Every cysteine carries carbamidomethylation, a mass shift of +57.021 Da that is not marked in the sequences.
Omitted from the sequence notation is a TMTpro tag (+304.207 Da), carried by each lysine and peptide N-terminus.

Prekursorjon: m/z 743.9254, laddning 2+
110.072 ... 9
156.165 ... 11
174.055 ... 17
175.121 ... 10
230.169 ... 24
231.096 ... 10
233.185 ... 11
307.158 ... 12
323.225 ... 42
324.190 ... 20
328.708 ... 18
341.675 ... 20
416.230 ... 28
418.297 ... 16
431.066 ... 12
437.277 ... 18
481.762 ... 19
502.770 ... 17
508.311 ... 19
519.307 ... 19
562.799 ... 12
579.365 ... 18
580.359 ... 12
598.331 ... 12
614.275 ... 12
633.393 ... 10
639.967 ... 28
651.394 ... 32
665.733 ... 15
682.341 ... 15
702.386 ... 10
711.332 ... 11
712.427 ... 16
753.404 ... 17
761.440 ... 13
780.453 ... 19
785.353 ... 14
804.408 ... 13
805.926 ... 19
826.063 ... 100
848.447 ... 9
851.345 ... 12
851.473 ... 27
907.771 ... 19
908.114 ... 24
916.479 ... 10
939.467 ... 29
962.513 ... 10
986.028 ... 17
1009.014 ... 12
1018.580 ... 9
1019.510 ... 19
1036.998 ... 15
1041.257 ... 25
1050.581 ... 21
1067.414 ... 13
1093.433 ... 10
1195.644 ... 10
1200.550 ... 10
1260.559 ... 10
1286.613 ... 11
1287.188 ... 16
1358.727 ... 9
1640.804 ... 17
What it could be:
#1 M[Oxidation]IAAEAEK (confidence 0.90)
Modified residues: oxidation on M1
Molecular formula: C52[13C]14H113N11[15N]4O20S
Precursor mass error: +0.3 ppm
Intensity explained: 10%
Residues the ladder does not order: M1-A3, E7-K8
What each peak is:
110.072 ... 9 (?)
156.165 ... 11 (?)
174.055 ... 17 (?)
175.121 ... 10 (?)
230.169 ... 24 (?)
231.096 ... 10 (?)
233.185 ... 11 (?)
307.158 ... 12 (?)
323.225 ... 42 (?)
324.190 ... 20 (?)
328.708 ... 18 (?)
341.675 ... 20 (?)
416.230 ... 28 (?)
418.297 ... 16 (?)
431.066 ... 12 (?)
437.277 ... 18 (?)
481.762 ... 19 (?)
502.770 ... 17 (?)
508.311 ... 19 (?)
519.307 ... 19 (?)
562.799 ... 12 (?)
579.365 ... 18 (?)
580.359 ... 12 (y2)
598.331 ... 12 (?)
614.275 ... 12 (?)
633.393 ... 10 (y3-H2O)
639.967 ... 28 (?)
651.394 ... 32 (y3)
665.733 ... 15 (?)
682.341 ... 15 (?)
702.386 ... 10 (?)
711.332 ... 11 (?)
712.427 ... 16 (?)
753.404 ... 17 (?)
761.440 ... 13 (?)
780.453 ... 19 (y4)
785.353 ... 14 (?)
804.408 ... 13 (?)
805.926 ... 19 (?)
826.063 ... 100 (?)
848.447 ... 9 (?)
851.345 ... 12 (?)
851.473 ... 27 (y5)
907.771 ... 19 (?)
908.114 ... 24 (?)
916.479 ... 10 (?)
939.467 ... 29 (?)
962.513 ... 10 (?)
986.028 ... 17 (?)
1009.014 ... 12 (?)
1018.580 ... 9 (y7-NH3)
1019.510 ... 19 (?)
1036.998 ... 15 (?)
1041.257 ... 25 (?)
1050.581 ... 21 (?)
1067.414 ... 13 (?)
1093.433 ... 10 (?)
1195.644 ... 10 (?)
1200.550 ... 10 (?)
1260.559 ... 10 (?)
1286.613 ... 11 (?)
1287.188 ... 16 (?)
1358.727 ... 9 (?)
1640.804 ... 17 (?)

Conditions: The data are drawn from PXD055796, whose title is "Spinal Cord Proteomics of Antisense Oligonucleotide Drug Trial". organism=Homo sapiens. Sample conditions: run type: fraction series; material: spinal cord tissue; extract: high-pH reversed-phase peptide fraction; fraction: 55. Digestion: trypsin. Fragmentation: HCD; instrument: Orbitrap Astral.